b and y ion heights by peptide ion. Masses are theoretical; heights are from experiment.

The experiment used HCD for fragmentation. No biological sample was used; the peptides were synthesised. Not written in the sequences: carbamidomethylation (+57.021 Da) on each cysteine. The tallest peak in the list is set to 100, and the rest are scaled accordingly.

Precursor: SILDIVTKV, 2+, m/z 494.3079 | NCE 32
118.09 3 y1
201.12 79 b2
246.18 30 y2
280.19 1 y5²⁺
314.21 11 b3
347.23 43 y3
394.25 2 y7²⁺
429.23 24 b4
446.30 25 y4
542.32 16 b5
559.38 28 y5
674.41 42 y6
787.49 100 y7

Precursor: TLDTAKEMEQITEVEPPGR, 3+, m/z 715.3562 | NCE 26
213.63 10 y4²⁺
215.14 25 b2
329.19 2 y3
330.17 10 b3
426.25 100 y4
442.73 8 y8²⁺
502.25 2 b5
510.24 5 b9²⁺
555.29 52 y5
574.27 25 b10²⁺
630.81 5 b11²⁺
654.36 50 y6
681.33 25 b12²⁺
745.86 8 b13²⁺
759.39 5 b7
783.40 32 y7
884.45 73 y8
890.43 12 b8
907.95 5 y16²⁺
908.44 5 b16²⁺
956.96 5 b17²⁺
965.46 27 y17²⁺
997.53 10 y9
1019.47 15 b9
1147.53 30 b10
1260.61 15 b11

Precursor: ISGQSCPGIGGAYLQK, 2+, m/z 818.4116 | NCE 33
147.11 6 y1
201.12 13 b2
258.14 11 b3
275.17 20 y2
386.20 8 b4
388.26 9 y3
425.25 2 y8²⁺
473.24 4 b5
502.28 7 y10²⁺
551.32 10 y4
582.30 3 y11²⁺
622.36 4 y5
633.27 4 b6
679.38 7 y6
736.40 40 y7
787.34 3 b8
849.48 5 y8
900.42 2 b9
906.50 9 y9
1003.56 100 y10
1163.59 15 y11
1248.57 1 b13
1250.62 21 y12
1435.70 3 y14

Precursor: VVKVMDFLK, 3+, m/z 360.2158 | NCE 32
147.11 73 y1
199.14 8 b2
260.20 55 y2
327.24 15 b3
407.27 47 y3
426.31 10 b4
440.75 22 y7²⁺
522.29 34 y4
653.33 62 y5
672.37 2 b6
752.40 100 y6
880.50 14 y7

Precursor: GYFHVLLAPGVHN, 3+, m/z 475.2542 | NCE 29
133.06 17 y1
262.13 100 y5²⁺
270.12 39 y2
359.19 8 b6²⁺
426.21 24 y4
505.22 8 b4
523.26 87 y5
594.30 11 y6
604.29 25 b5
717.37 43 b6
830.46 29 b7
901.49 7 b8

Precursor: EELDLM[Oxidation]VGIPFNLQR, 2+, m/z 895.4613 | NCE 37
175.12 12 y1
259.09 16 b2
303.18 5 y2
372.18 3 b3
416.26 4 y3
444.26 3 y7²⁺
487.20 7 b4
530.30 6 y4
677.37 3 y5
747.32 2 b6
774.43 100 y6
887.51 9 y7
944.53 61 y8
1043.60 32 y9
1190.64 6 y10
1303.72 1 y11
1418.75 1 y12

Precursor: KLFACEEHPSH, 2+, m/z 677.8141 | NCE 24
156.08 100 y1
242.19 14 b2
243.11 16 y2
340.16 81 y3
557.22 36 y9²⁺
600.28 20 b10²⁺
613.77 38 y10²⁺
895.34 24 y7
966.37 17 y8
1015.47 67 b8
1113.44 47 y9
1199.55 27 b10

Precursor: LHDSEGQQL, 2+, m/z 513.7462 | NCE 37
132.10 35 y1
251.15 100 b2
260.16 9 y2
291.63 2 b5²⁺
320.14 7 b6²⁺
366.18 58 b3
384.17 2 b7²⁺
453.21 25 b4
582.25 47 b5
639.27 47 b6
767.33 34 b7
895.39 4 b8

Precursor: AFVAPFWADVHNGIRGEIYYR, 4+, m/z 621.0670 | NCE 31
175.12 5 y1
219.11 76 b2
318.18 37 b3
389.22 6 b4
459.91 2 y11³⁺
492.93 7 y12³⁺
531.27 2 y13³⁺
554.95 4 y14³⁺
563.80 4 y9²⁺
614.33 3 y4
616.98 15 y15³⁺
620.83 17 y10²⁺
666.00 14 y16³⁺
689.35 19 y11²⁺
698.35 69 y17³⁺
722.03 19 y18³⁺
738.89 36 y12²⁺
796.40 39 y13²⁺
800.39 2 y6
831.92 78 y14²⁺
924.96 100 y15²⁺
991.01 1 b18²⁺
998.49 36 y16²⁺
1047.02 11 y17²⁺

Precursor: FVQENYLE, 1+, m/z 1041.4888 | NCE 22
247.14 2 b2
261.14 2 y2
375.20 13 b3
424.21 2 y3
504.25 17 b4
538.25 9 y4
618.29 30 b5
667.29 13 y5
781.35 100 b6
795.35 26 y6
894.44 53 b7

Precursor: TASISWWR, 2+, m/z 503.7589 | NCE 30
173.09 39 b2
175.12 10 y1
260.12 13 b3
361.20 7 y2
547.28 13 y3
634.31 79 y4
747.39 23 y5
834.43 100 y6
905.46 10 y7